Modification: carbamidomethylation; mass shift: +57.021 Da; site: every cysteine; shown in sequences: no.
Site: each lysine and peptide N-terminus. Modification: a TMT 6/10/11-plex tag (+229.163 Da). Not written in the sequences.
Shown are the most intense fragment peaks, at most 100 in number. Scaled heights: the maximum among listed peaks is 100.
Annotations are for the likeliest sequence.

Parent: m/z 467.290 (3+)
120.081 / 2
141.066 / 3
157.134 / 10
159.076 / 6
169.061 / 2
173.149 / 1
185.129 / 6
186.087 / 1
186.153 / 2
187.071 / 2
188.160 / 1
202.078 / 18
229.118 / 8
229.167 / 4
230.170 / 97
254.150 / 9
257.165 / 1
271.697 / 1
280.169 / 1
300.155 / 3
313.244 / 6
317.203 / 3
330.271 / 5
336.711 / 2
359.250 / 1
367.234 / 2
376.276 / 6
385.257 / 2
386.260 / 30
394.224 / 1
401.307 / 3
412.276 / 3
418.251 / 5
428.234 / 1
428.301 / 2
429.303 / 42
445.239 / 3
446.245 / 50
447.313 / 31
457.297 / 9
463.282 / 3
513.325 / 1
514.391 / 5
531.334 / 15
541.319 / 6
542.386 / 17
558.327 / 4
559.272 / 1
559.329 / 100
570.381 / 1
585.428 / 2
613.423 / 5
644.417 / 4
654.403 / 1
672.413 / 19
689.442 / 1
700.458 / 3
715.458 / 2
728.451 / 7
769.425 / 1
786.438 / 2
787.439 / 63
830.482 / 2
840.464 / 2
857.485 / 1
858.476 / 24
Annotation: no assignments
Top candidate: unassigned
Measured neutral mass: 1398.848 Da

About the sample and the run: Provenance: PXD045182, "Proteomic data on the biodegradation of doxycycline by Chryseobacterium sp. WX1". Sample species: Chryseobacterium sp. P567. Sample conditions: strain: WX1; material: cells; time: 24 h; medium: doxycycline degradation medium. Proteolytic enzyme: trypsin. The peptide ions were fragmented by HCD; the mass spectrometer was Orbitrap Exploris 480.